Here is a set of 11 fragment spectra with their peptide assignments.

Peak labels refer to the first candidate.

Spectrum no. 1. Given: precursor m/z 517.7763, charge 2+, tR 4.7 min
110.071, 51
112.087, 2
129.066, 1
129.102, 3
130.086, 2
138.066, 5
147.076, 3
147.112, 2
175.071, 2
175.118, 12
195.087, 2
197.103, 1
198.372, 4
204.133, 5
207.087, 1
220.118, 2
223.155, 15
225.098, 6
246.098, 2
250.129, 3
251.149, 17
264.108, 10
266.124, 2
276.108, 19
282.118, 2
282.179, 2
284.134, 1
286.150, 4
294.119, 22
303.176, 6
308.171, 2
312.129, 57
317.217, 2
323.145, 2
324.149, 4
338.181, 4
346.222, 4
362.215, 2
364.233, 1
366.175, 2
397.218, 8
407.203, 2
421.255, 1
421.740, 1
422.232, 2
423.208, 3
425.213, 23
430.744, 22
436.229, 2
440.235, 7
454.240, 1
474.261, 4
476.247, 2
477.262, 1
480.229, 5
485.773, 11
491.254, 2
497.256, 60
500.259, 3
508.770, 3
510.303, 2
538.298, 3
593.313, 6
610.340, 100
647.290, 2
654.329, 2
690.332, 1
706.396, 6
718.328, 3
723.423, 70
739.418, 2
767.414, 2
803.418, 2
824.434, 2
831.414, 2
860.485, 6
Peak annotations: 175.12 y1 +R; 303.18 y2 +Q; 440.24 y3 +H; 497.26 y4 +G; 610.34 y5 +I; 723.42 y6 +L; 362.22 y6 2+; 860.49 y7 +H; 430.74 y7 2+; 474.26 y8 2+ +S; 175.07 b2 +SS; 312.13 b3 +H; 425.21 b4 +L; 538.30 b5 +I; 286.15 y2-NH3; 423.21 y3-NH3; 480.23 y4-NH3; 593.31 y5-NH3; 706.40 y6-NH3; 422.23 y7-NH3 2+; 294.12 b3-H2O; 407.20 b4-H2O; 147.08 a2; 284.13 a3; 397.22 a4; 510.30 a5; 508.77 precursor-H2O 2+; 195.09 internal GH; 197.10 internal SH-CO; 207.09 internal SH-H2O; 223.16 internal HL-CO; 225.10 internal SH; 251.15 internal HL; 266.12 internal HQ; 308.17 internal IGH; 323.15 internal GHQ; 338.18 internal SHL; 364.23 internal HLI; 421.26 internal HLIG; 436.23 internal IGHQ; 110.07 immonium H; 112.09 immonium R-NH3
Possible peptides:
#1 SSHLIGHQR (confidence 99%)

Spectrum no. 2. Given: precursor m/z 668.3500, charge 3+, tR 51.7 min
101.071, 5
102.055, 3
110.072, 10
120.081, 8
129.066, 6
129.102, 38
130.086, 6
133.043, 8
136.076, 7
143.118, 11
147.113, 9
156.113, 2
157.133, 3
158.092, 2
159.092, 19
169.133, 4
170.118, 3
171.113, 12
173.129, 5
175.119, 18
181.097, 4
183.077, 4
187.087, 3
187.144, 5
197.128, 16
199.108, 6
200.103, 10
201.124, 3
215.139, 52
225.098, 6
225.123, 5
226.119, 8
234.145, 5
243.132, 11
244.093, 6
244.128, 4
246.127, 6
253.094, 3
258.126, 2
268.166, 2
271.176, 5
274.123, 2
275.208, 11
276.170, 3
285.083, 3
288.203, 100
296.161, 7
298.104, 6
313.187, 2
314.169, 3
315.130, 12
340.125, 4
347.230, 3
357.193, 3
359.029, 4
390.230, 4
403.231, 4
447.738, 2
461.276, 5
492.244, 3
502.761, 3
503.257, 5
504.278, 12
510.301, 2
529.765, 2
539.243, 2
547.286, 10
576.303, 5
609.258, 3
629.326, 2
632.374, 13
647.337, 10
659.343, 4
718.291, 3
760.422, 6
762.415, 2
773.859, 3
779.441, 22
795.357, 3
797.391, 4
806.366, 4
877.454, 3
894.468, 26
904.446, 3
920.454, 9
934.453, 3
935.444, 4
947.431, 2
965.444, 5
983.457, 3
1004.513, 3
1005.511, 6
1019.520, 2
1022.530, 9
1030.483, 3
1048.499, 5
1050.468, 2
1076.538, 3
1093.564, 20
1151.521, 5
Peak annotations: 175.12 y1 +R; 288.20 y2 +L; 403.23 y3 +D; 504.28 y4 +T; 632.37 y5 +K; 779.44 y6 +F; 894.47 y7 +D; 447.74 y7 2+; 1022.53 y8 +Q; 1093.56 y9 +A; 547.29 y9 2+; 158.09 y1-NH3; 271.18 y2-NH3; 244.13 y4-NH3 2+; 762.42 y6-NH3; 1004.51 y8-H2O; 502.76 y8-H2O 2+; 503.26 y8-NH3 2+; 1076.54 y9-NH3; 659.34 y11-H2O 2+; 296.16 internal EIA-H2O; 313.19 internal IAQ; 314.17 internal EIA; 315.13 internal AQD; 492.24 internal DFKT; 101.07 immonium Q; 102.06 immonium E; 120.08 immonium F
Possible peptides:
#1 [Gln->pyro-Glu]-QRLMREIAQDFKTDLR (confidence 90%)

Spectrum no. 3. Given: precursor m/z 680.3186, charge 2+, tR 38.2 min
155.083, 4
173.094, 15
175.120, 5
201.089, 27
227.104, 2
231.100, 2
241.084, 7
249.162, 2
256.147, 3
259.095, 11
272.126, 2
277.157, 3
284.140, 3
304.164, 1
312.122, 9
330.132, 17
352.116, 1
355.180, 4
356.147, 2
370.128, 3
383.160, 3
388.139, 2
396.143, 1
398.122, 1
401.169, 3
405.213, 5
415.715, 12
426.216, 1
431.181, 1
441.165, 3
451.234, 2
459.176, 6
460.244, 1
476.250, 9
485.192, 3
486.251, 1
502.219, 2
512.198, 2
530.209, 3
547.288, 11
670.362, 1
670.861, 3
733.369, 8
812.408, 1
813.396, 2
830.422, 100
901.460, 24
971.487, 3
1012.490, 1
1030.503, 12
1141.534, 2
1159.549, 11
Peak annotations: 175.12 y1 +R; 304.16 y2 +E; 405.21 y3 +T; 476.25 y4 +A; 547.29 y5 +A; 733.37 y6 +W; 830.42 y7 +P; 415.72 y7 2+; 901.46 y8 +A; 451.23 y8 2+; 1030.50 y9 +E; 1159.55 y10 +E; 201.09 b2 +AE; 330.13 b3 +E; 459.18 b4 +E; 530.21 b5 +A; 812.41 y7-H2O; 813.40 y7-NH3; 1012.49 y9-H2O; 1141.53 y10-H2O; 312.12 b3-H2O; 441.17 b4-H2O; 512.20 b5-H2O; 173.09 a2; 431.18 a4; 502.22 a5; 231.10 internal TE; 241.08 internal EE-H2O; 256.15 internal PW-CO; 259.10 internal EE; 284.14 internal PW; 355.18 internal APW; 370.13 internal EEE-H2O; 388.14 internal EEE; 426.22 internal APWA
Possible peptides:
#1 AEEEAPWAATER (confidence 99%)

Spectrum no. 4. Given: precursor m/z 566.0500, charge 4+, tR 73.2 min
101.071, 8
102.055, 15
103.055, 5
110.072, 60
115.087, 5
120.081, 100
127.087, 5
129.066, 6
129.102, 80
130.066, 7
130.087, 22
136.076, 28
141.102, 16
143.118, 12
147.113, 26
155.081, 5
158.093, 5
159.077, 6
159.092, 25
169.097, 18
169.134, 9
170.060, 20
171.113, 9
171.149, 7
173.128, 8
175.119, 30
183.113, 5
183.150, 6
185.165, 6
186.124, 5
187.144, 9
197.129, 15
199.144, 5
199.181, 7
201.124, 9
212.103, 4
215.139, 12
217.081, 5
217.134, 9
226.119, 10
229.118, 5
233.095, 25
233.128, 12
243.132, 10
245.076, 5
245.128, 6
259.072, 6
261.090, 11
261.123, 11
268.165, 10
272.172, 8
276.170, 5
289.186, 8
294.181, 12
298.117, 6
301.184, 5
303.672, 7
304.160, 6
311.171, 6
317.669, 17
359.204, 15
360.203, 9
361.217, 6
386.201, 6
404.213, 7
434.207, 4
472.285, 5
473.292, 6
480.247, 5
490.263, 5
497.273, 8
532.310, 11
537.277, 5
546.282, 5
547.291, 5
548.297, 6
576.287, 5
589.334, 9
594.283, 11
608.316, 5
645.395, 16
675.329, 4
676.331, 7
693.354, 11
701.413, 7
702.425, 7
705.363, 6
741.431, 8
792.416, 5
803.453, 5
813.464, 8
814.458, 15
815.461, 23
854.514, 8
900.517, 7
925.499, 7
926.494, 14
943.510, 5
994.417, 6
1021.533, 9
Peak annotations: 147.11 y1 +K; 294.18 y2 +F; 480.25 y4 +GE; 594.28 y5 +N; 693.35 y6 +V; 792.42 y7 +V; 1021.53 y10 +GTA; 169.10 b2 +PA; 268.17 b3 +V; 497.27 b5 +TQ; 317.67 b6 2+ +H; 705.36 b7 +A; 129.10 y1-H2O; 130.09 y1-NH3; 276.17 y2-H2O; 676.33 y6-NH3; 141.10 a2; 101.07 immonium Q; 102.06 immonium E; 110.07 immonium H; 120.08 immonium F; 136.08 immonium Y
Possible peptides:
#1 PAVTQHAPYFKGTAVVNGEFK (confidence 99%)

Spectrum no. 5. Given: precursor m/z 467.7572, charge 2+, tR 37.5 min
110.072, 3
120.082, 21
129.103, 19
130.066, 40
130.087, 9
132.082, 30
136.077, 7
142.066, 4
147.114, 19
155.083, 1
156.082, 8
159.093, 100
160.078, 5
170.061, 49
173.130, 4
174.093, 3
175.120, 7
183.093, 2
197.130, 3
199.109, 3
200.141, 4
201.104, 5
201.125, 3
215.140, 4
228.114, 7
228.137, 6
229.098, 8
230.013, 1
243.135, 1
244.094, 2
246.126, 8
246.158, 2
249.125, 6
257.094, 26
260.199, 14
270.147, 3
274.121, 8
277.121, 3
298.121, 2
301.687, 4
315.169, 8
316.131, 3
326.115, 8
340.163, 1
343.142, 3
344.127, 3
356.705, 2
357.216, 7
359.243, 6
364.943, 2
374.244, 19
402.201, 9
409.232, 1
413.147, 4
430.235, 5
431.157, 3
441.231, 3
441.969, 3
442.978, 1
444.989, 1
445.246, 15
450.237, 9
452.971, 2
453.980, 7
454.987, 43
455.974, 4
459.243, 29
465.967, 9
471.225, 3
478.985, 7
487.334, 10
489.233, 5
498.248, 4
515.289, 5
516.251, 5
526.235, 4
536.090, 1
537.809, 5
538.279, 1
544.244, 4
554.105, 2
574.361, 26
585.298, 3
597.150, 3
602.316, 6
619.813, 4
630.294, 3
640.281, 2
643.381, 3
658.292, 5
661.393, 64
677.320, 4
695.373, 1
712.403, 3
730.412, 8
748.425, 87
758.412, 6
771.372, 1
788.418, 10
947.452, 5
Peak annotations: 147.11 y1 +K; 260.20 y2 +I; 374.24 y3 +N; 574.36 y5 +SL; 661.39 y6 +S; 748.43 y7 +S; 274.12 b2 +WS; 129.10 y1-H2O; 130.09 y1-NH3; 357.22 y3-NH3; 643.38 y6-H2O; 730.41 y7-H2O; 343.14 b3-H2O; 658.29 b6-NH3; 771.37 b7-NH3; 246.13 a2; 459.24 precursor-NH3 2+; 173.13 internal SL-CO; 200.14 internal LN-CO; 201.13 internal SL; 228.14 internal LN; 315.17 internal SLN; 402.20 internal SSLN; 159.09 immonium W
Possible peptides:
#1 WSSSLNIK (confidence 99%)

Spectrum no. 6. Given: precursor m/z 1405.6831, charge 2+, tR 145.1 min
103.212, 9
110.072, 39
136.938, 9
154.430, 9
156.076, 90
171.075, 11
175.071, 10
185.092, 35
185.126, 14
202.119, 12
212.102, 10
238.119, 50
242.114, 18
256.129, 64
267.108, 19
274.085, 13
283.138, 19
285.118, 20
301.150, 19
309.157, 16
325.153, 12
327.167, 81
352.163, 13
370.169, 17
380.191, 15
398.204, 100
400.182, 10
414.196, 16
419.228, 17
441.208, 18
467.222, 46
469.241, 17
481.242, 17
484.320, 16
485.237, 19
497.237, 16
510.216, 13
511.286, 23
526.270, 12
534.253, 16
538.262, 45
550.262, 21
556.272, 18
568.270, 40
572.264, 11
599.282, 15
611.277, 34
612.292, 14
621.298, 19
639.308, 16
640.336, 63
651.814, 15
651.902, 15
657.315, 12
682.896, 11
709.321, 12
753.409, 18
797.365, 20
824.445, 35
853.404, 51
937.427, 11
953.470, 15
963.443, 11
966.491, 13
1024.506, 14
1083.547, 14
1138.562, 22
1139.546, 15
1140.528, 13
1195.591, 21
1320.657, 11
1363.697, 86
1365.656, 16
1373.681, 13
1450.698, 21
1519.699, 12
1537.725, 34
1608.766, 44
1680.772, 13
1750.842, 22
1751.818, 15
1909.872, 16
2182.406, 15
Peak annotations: 156.08 y1 +H; 285.12 y2 +E; 398.20 y3 +L; 511.29 y4 +L; 640.34 y5 +E; 753.41 y6 +L; 824.45 y7 +A; 953.47 y8 +E; 1024.51 y9 +A; 1138.56 y11 +GG; 1195.59 y12 +G; 1363.70 y14 +PA; 1450.70 y15 +S; 1537.73 y16 +S; 1608.77 y17 +A; 1750.84 y19 +AA; 657.32 b8; 267.11 y2-H2O; 380.19 y3-H2O; 1519.70 y16-H2O; 1139.55 y26-H2O 2+; 171.08 b2-H2O; 242.11 b3-H2O; 497.24 b6-H2O; 568.27 b7-H2O; 639.31 b8-H2O; 797.37 b10-H2O; 175.07 internal SS; 185.09 internal PS; 185.13 internal AL; 238.12 internal APS-H2O; 256.13 internal APS; 283.14 internal PAGG; 301.15 internal SAAA; 327.17 internal APSA; 110.07 immonium H
Possible peptides:
#1 STAPSAAASASASAAASSPAGGGAEALELLEH (confidence 90%)

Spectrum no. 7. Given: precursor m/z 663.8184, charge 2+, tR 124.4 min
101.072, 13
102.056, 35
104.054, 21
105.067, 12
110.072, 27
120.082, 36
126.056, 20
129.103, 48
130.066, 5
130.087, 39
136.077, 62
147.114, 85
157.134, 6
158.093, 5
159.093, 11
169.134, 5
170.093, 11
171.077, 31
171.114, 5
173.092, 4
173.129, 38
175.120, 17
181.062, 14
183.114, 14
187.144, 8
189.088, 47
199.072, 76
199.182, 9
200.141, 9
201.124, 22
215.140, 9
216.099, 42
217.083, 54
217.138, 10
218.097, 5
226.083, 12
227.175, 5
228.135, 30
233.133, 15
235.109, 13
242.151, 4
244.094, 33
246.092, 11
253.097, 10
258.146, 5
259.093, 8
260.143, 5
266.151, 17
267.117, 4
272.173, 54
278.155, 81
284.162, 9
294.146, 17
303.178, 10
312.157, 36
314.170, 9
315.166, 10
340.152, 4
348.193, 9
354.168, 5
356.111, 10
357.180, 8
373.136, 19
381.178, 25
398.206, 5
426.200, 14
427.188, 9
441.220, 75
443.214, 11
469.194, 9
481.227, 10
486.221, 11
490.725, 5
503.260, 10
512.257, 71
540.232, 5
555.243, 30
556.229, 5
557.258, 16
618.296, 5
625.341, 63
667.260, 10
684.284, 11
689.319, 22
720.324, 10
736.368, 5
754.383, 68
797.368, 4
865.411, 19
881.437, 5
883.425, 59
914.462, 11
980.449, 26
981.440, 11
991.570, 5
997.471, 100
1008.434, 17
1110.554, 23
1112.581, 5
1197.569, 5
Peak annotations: 147.11 y1 +K; 278.16 y2 +M; 441.22 y3 +Y; 512.26 y4 +A; 625.34 y5 +L; 754.38 y6 +E; 883.43 y7 +E; 997.47 y8 +N; 1110.55 y9 +L; 217.08 b2 +ES; 129.10 y1-H2O; 130.09 y1-NH3; 260.14 y2-H2O; 736.37 y6-H2O; 865.41 y7-H2O; 980.45 y8-NH3; 490.73 y8-NH3 2+; 199.07 b2-H2O; 312.16 b3-H2O; 426.20 b4-H2O; 427.19 b4-NH3; 555.24 b5-H2O; 556.23 b5-NH3; 684.28 b6-H2O; 797.37 b7-H2O; 102.06 a1; 189.09 a2; 173.13 internal SL-CO; 183.11 internal SL-H2O; 200.14 internal LN-CO; 201.12 internal SL; 216.10 internal NE-CO; 226.08 internal NE-H2O; 228.14 internal LN; 235.11 internal AY; 244.09 internal NE; 259.09 internal EE; 314.17 internal ELA; 315.17 internal SLN; 348.19 internal LAY; 357.18 internal LNE; 373.14 internal NEE; 443.21 internal EELA; 486.22 internal LNEE; 104.05 immonium M; 136.08 immonium Y
Possible peptides:
#1 ESLNEELAYMK (confidence 99%)

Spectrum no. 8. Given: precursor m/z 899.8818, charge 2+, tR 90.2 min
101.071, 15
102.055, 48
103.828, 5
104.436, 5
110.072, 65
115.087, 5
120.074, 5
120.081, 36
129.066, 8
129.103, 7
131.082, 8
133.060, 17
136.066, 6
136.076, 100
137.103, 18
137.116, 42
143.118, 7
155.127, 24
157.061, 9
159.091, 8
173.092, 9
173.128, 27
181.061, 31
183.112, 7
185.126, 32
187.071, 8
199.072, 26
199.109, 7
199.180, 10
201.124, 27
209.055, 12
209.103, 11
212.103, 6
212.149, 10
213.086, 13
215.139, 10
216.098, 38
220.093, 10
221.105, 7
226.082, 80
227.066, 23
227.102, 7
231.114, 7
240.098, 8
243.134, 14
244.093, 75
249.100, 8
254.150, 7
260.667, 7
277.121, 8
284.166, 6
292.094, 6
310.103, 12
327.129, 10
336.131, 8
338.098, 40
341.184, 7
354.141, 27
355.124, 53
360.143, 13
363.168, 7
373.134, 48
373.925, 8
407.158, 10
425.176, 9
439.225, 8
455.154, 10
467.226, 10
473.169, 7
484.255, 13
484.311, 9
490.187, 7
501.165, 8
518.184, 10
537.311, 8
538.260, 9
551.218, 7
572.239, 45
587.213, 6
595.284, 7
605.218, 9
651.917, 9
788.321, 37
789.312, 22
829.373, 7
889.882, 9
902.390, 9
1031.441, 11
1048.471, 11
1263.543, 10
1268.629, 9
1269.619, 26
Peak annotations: 133.06 y1 +N; 220.09 y2 +S; 572.24 y6; 788.32 y8 +SE; 1048.47 y10 +FL; 1263.54 y12 +SQ; 244.09 b2 +EN; 373.13 b3 +E; 1031.44 y10-NH3; 226.08 b2-H2O; 227.07 b2-NH3; 355.12 b3-H2O; 518.18 b4-H2O; 605.22 b5-H2O; 102.06 a1; 216.10 a2; 129.07 internal AG; 173.13 internal LS-CO; 183.11 internal LS-H2O; 201.12 internal LS; 209.10 internal HA; 336.13 internal SEH-H2O; 354.14 internal SEH; 363.17 internal SQF; 407.16 internal NEY; 425.18 internal SEHA; 467.23 internal LSEH; 101.07 immonium Q; 110.07 immonium H; 120.08 immonium F; 136.08 immonium Y
Possible peptides:
#1 ENEYSQFLSEHAGSSN (confidence 99%)

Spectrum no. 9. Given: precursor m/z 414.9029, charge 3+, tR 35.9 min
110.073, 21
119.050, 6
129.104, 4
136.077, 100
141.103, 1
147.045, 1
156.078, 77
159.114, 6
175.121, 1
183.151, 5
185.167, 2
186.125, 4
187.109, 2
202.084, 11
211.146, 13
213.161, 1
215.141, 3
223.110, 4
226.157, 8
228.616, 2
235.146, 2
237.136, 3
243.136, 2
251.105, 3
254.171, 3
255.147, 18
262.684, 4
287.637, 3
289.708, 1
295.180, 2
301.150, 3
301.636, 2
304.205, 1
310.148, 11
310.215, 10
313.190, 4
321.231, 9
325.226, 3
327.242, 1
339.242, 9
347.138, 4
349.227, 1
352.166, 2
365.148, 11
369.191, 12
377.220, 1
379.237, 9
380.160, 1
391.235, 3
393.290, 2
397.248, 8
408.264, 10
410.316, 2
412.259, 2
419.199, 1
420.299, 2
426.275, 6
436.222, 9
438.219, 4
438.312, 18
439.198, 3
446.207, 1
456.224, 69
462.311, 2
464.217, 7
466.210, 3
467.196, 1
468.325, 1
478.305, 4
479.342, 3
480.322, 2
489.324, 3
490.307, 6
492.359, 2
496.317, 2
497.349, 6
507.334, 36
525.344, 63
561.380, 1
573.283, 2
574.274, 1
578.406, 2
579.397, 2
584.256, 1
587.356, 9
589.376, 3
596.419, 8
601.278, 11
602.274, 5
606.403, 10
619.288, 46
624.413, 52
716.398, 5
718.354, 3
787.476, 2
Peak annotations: 156.08 y1 +H; 255.15 y2 +V; 369.19 y3 +N; 456.22 y4 +S; 228.62 y4 2+; 619.29 y5 +Y; 310.15 y5 2+; 718.35 y6 +V; 226.16 b2 +KP; 339.24 b3 +L; 438.31 b4 +V; 525.34 b5 +S; 624.41 b6 +V; 787.48 b7 +Y; 237.14 y2-H2O; 352.17 y3-NH3; 439.20 y4-NH3; 601.28 y5-H2O; 301.64 y5-NH3 2+; 321.23 b3-H2O; 420.30 b4-H2O; 211.15 b4-NH3 2+; 507.33 b5-H2O; 254.17 b5-H2O 2+; 606.40 b6-H2O; 410.32 a4; 497.35 a5; 596.42 a6; 159.11 internal VS-CO; 185.17 internal LV-CO; 187.11 internal VS; 202.08 internal SN; 213.16 internal LV; 223.11 internal YS-CO; 251.11 internal YS; 310.22 internal PLV; 347.14 internal YSN-H2O; 365.15 internal YSN; 397.25 internal PLVS; 464.22 internal VYSN; 496.32 internal PLVSV; 110.07 immonium H; 136.08 immonium Y
Possible peptides:
#1 KPLVSVYSNVH (confidence 99%)

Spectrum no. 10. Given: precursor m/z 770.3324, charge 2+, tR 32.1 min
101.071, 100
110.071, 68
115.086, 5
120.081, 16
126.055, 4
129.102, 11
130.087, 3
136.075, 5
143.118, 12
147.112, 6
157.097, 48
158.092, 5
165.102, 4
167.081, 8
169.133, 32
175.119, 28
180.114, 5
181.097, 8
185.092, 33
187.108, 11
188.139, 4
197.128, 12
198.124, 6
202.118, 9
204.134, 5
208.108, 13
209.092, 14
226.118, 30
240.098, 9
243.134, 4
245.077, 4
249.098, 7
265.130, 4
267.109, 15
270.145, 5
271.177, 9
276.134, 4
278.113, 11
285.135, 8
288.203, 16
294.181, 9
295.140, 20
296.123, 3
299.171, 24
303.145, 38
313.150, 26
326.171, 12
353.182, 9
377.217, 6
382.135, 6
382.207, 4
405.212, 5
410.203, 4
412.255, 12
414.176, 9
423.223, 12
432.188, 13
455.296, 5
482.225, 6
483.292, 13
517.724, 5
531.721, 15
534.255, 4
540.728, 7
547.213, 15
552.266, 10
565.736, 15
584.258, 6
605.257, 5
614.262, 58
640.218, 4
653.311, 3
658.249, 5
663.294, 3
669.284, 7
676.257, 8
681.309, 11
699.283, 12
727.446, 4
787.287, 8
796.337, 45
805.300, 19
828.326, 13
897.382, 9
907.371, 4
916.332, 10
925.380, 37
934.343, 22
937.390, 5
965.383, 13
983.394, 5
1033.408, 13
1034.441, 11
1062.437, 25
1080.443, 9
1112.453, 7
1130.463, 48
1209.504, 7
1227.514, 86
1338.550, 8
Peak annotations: 303.15 y2 +HF; 432.19 y3 +E; 547.21 y4 +D; 676.26 y5 +E; 805.30 y6 +E; 934.34 y7 +E; 1033.41 y8 +V; 1130.46 y9 +P; 565.74 y9 2+; 1227.51 y10 +P; 614.26 y10 2+; 185.09 b2 +SP; 313.15 b3 +Q; 410.20 b4 +P; 285.14 y2-H2O; 414.18 y3-H2O; 658.25 y5-H2O; 787.29 y6-H2O; 916.33 y7-H2O; 1112.45 y9-H2O; 1209.50 y10-H2O; 605.26 y10-H2O 2+; 1338.55 y11-NH3; 669.28 y11-H2O 2+; 167.08 b2-H2O; 295.14 b3-H2O; 296.12 b3-NH3; 157.10 a2; 382.21 a4; 169.13 internal PV-CO; 197.13 internal PV; 198.12 internal PQ-CO; 226.12 internal PQ; 245.08 internal ED; 249.10 internal EH-H2O; 267.11 internal EH; 294.18 internal PPV; 326.17 internal PVE; 382.14 internal DEH; 423.22 internal PPVE; 552.27 internal PPVEE; 584.26 internal PVEEE; 681.31 internal PPVEEE; 699.28 internal PVEEED; 101.07 immonium Q; 110.07 immonium H; 120.08 immonium F
Possible peptides:
#1 SPQPPVEEEDEHF (confidence 99%)

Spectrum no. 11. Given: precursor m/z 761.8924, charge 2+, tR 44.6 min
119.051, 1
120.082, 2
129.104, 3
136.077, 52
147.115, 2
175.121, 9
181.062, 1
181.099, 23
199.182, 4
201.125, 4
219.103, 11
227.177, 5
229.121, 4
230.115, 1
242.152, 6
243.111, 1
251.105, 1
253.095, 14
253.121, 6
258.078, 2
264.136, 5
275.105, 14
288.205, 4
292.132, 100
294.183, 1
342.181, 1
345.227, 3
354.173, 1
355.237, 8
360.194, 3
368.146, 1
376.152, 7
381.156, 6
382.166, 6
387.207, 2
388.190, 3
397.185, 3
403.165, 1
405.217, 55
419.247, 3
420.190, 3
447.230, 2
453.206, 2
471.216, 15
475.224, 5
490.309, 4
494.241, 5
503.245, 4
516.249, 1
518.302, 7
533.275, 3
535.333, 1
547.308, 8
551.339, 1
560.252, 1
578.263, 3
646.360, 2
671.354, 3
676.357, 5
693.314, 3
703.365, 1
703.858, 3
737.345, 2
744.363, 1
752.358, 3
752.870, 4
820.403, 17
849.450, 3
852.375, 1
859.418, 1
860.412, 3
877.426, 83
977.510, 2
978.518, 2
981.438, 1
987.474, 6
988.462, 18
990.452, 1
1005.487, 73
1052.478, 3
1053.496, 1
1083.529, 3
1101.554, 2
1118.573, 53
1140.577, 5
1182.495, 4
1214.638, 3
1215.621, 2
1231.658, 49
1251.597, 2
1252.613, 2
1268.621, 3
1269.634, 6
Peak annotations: 175.12 y1 +R; 288.21 y2 +L; 419.25 y3 +M; 547.31 y4 +Q; 676.36 y5 +E; 820.40 y7 +GS; 877.43 y8 +G; 1005.49 y9 +Q; 503.25 y9 2+; 1118.57 y10 +L; 1231.66 y11 +L; 292.13 b2 +YQ; 405.22 b3 +L; 518.30 b4 +L; 646.36 b5 +Q; 859.42 y8-H2O; 987.47 y9-H2O; 988.46 y9-NH3; 494.24 y9-H2O 2+; 1101.55 y10-NH3; 1214.64 y11-NH3; 671.35 y12-H2O 2+; 275.11 b2-NH3; 387.21 b3-H2O; 388.19 b3-NH3; 264.14 a2; 490.31 a4; 199.18 internal LL-CO; 227.18 internal LL; 242.15 internal QL; 243.11 internal QGG; 355.24 internal QLL; 136.08 immonium Y
Possible peptides:
#1 YQLLQGGSEQMLR (confidence 99%)

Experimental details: Taxonomy: Homo sapiens. Fragmented by HCD.